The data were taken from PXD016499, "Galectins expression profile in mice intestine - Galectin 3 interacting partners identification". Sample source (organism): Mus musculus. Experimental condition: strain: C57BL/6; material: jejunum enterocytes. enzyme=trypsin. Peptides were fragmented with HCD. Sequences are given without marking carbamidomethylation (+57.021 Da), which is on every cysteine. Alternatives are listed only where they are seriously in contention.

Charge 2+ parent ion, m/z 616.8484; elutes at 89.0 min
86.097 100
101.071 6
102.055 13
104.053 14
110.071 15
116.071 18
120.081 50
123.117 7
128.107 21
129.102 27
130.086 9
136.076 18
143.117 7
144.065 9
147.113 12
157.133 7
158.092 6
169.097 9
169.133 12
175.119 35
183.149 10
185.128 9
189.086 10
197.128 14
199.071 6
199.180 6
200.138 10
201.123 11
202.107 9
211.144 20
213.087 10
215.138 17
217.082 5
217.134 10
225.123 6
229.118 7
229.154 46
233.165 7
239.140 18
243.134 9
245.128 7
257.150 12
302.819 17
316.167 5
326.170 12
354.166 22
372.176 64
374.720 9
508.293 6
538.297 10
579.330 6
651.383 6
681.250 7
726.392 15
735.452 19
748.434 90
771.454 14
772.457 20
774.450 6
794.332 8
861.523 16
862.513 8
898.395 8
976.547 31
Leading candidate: (+42.01)-TLDLPIYVTR
Assignment confidence: 80%
Runners-up: something unlisted (20%)
Fragment ions:
86.097 → imm(L/I)
748.434 → y6
372.176 → b3
229.154 → a2
175.119 → y1
976.547 → y8
354.166 → b3-18
211.144 → internal LP
239.140 → b2-18
136.076 → imm(Y)
116.071 → a1
861.523 → y7
257.150 → b2
326.170 → internal DLP
201.123 → internal VT
183.149 → internal LP-28
538.297 → y4
144.065 → b1
374.720 → y6^2+
229.118 → internal LD
651.383 → y5
158.092 → y1-17